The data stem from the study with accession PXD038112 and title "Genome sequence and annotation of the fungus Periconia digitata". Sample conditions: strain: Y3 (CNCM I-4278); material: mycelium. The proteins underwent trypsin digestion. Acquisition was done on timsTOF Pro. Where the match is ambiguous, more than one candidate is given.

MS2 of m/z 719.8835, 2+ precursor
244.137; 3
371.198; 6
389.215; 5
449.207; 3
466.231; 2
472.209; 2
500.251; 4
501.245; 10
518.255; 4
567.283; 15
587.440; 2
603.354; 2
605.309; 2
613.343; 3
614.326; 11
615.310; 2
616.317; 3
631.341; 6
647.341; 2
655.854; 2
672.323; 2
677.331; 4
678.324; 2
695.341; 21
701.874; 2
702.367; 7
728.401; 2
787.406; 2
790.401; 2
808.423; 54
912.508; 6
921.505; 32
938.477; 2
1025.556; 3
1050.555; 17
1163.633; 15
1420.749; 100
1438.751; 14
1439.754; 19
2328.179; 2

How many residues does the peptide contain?
The peptide is 11 residues long.

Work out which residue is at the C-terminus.
It is arginine (R).

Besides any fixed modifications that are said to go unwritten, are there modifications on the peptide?
No, there is none to report.

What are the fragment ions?
808.42 is y6 | 921.51 is y7 | 695.34 is y5 | 1439.75 is parent iso1 | 1050.56 is y8 | 1163.63 is y9 | 567.28 is y4 | 1438.75 is parent | 631.34 is b5 | 389.22 is b3 | 677.33 is y5-H2O | 500.25 is b4-H2O | 518.26 is b4 | 449.21 is y3-NH3 | 647.34 is y10-NH3^2 | 655.85 is y10^2

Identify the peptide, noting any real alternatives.
QFLEILQTYQR
Confidence: very high

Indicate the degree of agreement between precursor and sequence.
The calculated m/z equals 719.8881; accordingly, the error equals -6.4 ppm.

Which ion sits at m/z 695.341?
m/z 695.341: y5, the last 5 residues (QTYQR), charge 1+.

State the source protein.
Histone deacetylase interacting domain-containing protein (PDIGIT_LOCUS4521, A0A9W4XSS8), residues 582 to 592.